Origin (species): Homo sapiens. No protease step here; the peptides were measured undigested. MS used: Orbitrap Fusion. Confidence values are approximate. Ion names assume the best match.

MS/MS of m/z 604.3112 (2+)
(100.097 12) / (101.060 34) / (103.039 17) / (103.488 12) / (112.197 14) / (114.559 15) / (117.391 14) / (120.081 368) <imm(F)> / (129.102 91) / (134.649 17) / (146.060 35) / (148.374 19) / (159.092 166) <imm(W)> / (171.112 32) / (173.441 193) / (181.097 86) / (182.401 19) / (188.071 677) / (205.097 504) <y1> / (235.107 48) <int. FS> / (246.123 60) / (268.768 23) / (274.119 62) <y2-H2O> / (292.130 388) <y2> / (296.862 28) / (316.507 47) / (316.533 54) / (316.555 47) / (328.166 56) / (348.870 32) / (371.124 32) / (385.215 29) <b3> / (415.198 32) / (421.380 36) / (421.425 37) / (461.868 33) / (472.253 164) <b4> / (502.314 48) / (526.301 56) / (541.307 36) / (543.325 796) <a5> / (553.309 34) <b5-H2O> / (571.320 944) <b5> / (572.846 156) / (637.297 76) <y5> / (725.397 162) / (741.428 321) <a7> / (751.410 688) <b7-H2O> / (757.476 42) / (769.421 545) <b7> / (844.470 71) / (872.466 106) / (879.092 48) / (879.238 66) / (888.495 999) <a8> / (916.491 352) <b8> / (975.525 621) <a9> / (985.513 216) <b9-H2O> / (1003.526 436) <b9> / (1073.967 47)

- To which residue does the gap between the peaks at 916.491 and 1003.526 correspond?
  Subtraction gives 87.035, which matches the residue mass of serine (S) (87.032).

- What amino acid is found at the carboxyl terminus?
  Tryptophan [W].

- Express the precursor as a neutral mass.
  Evaluating 2 × (m/z − 1.00728) gives 1206.608 Da.

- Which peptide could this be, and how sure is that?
  REVSVPTFSW (99%)